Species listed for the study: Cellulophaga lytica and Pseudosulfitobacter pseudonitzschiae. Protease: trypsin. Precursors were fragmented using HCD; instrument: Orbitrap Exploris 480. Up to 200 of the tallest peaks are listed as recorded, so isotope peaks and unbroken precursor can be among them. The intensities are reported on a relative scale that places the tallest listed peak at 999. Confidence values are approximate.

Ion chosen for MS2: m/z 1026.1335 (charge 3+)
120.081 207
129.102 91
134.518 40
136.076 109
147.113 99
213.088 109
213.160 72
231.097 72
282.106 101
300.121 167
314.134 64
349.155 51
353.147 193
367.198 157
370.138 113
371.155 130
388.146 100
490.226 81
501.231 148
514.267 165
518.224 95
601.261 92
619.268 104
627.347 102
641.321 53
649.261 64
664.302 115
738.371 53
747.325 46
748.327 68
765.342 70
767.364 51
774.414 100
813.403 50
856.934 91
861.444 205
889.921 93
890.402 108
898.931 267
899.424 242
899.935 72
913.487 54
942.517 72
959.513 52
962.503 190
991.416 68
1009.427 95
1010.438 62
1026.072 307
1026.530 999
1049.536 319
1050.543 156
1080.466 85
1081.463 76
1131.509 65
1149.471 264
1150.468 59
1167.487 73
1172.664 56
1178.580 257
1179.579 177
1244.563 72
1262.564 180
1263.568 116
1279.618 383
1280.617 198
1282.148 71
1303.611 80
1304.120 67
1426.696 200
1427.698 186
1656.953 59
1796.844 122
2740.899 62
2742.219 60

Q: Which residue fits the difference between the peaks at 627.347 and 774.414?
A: They sit 147.067 apart, and that matches phenylalanine (F) (residue mass 147.068).

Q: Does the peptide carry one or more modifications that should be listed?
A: No, none.

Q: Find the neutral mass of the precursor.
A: 3075.379 Da; that is (m/z − 1.00728) times 3.

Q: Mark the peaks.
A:
147.113 → y1+ +K
367.198 → y3+ +GY
514.267 → y4+ +F
627.347 → y5+ +L
774.414 → y6+ +F
861.444 → y7+ +S
962.503 → y8+ +T
1049.536 → y9+ +S
1178.580 → y10+ +E
1279.618 → y11+ +T
1426.696 → y12+ +F
1796.844 → y16+
898.931 → y16++
388.146 → b4+
501.231 → b5+ +L
664.302 → b6+ +Y
765.342 → b7+ +T
1009.427 → b9+ +DE
1080.466 → b10+ +A
1167.487 → b11+ +S
129.102 → y1-H2O+
889.921 → y16-H2O++
890.402 → y16-NH3++
370.138 → b4-H2O+
747.325 → b7-H2O+
748.327 → b7-NH3+
991.416 → b9-H2O+
1149.471 → b11-H2O+
1262.564 → b12-H2O+
213.088 → int. PD
231.097 → int. TE
300.121 → int. PDS
371.155 → int. PDSA
518.224 → int. PDSAF
120.081 → imm(F)
136.076 → imm(Y)
1010.438 → b9+ iso1
1050.543 → y9+ iso1
1081.463 → b10+ iso1
1150.468 → b11-H2O+ iso1
1179.579 → y10+ iso1
1263.568 → b12-H2O+ iso1
1280.617 → y11+ iso1
1427.698 → y12+ iso1

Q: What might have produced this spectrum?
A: DGSQLYTDEASIPDSAFTESTSFLFGYK (very likely)

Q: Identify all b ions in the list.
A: b4, b5, b6, b7, b9, b10 and b11.

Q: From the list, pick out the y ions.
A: y1, y3, y4, y5, y6, y7, y8, y9, y10, y11, y12 and y16.